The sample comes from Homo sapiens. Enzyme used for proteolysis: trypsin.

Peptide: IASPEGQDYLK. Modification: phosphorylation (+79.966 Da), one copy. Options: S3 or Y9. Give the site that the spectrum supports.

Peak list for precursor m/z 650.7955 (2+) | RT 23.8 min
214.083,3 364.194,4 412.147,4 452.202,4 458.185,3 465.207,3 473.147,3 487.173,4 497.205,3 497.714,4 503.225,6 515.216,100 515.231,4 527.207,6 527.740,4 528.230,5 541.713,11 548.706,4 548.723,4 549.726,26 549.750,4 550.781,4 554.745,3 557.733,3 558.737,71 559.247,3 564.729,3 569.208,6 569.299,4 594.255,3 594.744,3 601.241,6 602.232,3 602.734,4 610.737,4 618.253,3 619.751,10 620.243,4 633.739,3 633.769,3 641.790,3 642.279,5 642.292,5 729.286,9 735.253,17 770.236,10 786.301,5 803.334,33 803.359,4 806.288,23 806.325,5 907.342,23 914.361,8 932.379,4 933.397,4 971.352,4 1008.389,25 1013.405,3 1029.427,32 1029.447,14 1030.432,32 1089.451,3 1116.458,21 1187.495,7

The modification lies on Y9, hence IASPEGQDY(ph)LK. Ion evidence (y8^2 at 515.216, y6 at 803.334 and y8 at 1029.427) fits Y9, not S3.

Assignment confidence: confident, 99%
Explained peaks: 503.225 -> y3, 515.216 -> y8^2, 527.207 -> int. PEGQD, 549.726 -> y9-H2O^2, 558.737 -> y9^2, 594.255 -> y10^2, 618.253 -> y4, 641.790 -> parent-H2O^2, 642.279 -> parent-NH3^2, 642.292 -> parent-H2O^2 isotope, 729.286 -> y5-NH3, 770.236 -> int. PEGQDY(ph), 786.301 -> y6-NH3, 803.334 -> y6, 914.361 -> y7-H2O, 932.379 -> y7, 1029.427 -> y8, 1030.432 -> y8 isotope, 1116.458 -> y9, 1187.495 -> y10